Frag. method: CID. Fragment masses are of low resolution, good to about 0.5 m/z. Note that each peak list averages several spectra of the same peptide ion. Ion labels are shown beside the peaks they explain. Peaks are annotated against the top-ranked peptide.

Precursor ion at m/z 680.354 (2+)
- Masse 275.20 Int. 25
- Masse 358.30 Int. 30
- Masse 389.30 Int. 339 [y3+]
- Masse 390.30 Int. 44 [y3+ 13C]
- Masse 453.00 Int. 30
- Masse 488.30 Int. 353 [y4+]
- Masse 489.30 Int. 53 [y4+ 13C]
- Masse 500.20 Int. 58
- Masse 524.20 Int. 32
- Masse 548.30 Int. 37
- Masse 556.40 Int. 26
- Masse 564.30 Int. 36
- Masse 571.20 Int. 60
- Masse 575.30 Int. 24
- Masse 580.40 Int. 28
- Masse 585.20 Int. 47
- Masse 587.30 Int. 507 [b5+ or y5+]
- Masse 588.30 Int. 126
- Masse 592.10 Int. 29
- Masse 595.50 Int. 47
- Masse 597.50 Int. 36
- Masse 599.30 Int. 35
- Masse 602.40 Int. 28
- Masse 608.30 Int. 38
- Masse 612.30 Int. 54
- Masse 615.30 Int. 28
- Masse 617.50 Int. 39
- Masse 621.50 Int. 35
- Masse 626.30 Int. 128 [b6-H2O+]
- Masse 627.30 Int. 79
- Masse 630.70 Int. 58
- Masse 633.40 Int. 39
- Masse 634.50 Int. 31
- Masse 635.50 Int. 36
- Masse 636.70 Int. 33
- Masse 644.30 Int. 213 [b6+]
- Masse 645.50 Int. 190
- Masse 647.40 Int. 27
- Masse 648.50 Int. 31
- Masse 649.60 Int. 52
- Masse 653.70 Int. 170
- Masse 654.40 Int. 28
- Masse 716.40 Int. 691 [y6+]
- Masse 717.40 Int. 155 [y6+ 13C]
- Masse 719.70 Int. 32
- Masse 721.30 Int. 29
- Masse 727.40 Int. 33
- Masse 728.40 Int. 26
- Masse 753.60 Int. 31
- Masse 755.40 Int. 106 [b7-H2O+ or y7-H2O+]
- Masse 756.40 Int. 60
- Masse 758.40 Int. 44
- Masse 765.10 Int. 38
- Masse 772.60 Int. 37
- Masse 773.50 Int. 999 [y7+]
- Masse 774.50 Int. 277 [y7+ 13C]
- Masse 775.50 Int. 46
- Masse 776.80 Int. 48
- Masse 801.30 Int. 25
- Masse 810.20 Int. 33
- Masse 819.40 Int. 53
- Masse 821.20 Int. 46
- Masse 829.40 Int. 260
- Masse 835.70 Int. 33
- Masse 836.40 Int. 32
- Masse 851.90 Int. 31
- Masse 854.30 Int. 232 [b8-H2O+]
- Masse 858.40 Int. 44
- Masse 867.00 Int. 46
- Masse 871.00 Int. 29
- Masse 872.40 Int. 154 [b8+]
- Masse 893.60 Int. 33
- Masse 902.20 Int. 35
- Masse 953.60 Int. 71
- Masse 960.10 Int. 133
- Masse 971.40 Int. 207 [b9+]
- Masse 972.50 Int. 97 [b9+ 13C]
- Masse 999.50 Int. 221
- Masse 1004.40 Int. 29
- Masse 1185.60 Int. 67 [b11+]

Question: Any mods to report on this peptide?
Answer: Modifications to report: none.

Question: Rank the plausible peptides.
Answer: TQGNWGEVVLTR (0.98)